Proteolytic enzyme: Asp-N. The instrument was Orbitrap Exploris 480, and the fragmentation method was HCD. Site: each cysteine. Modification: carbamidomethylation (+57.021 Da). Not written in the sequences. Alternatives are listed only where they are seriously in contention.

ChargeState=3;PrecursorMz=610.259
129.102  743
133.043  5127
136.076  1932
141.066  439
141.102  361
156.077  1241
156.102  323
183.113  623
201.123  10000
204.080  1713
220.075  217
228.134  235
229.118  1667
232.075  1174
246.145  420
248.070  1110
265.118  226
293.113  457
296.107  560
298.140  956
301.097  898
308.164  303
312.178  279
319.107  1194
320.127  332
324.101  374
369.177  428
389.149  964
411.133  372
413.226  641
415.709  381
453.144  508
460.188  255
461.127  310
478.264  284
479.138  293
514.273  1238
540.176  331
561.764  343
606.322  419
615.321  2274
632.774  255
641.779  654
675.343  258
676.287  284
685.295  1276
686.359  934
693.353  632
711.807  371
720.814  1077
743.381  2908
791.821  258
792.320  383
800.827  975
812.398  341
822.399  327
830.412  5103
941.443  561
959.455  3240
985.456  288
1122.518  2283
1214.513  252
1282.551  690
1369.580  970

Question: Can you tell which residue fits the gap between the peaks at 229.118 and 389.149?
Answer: The gap is 160.031, which matches cysteine (C) with carbamidomethylation, residue mass 160.031.

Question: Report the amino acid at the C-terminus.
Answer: H (histidine).

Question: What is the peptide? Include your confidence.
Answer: DLCASCYESGATTTRH (0.99)

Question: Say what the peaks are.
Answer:
- 133.043: immonium C(cam)
- 136.076: immonium Y
- 156.077: y1
- 201.123: a2
- 204.080: CA-CO internal
- 220.075: SC-CO internal
- 229.118: b2
- 232.075: CA internal
- 248.070: SC internal
- 265.118: YE-CO internal
- 293.113: YE internal
- 296.107: CY-CO internal
- 301.097: CAS-H2O internal
- 308.164: y5^2
- 312.178: y2
- 319.107: CAS internal
- 324.101: CY internal
- 389.149: b3
- 411.133: SCY internal
- 413.226: y3
- 415.709: y8^2
- 453.144: CYE internal
- 460.188: b4
- 479.138: CASC internal
- 514.273: y4
- 540.176: SCYE internal
- 561.764: y10^2
- 615.321: y5
- 632.774: y11-H2O^2
- 641.779: y11^2
- 676.287: y12-H2O^2
- 685.295: y12^2
- 686.359: y6
- 711.807: y13-H2O^2
- 720.814: y13^2
- 743.381: y7
- 791.821: y14-H2O^2
- 792.320: y14-NH3^2
- 800.827: y14^2
- 812.398: y8-H2O
- 830.412: y8
- 941.443: y9-H2O
- 959.455: y9
- 1122.518: y10
- 1282.551: y11
- 1369.580: y12

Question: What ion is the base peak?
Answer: m/z 201.123: a2, the first 2 residues (DL), charge 1+, minus CO.

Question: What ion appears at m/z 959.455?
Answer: m/z 959.455 is due to y9, that is, the last 9 residues (ESGATTTRH), charge 1+.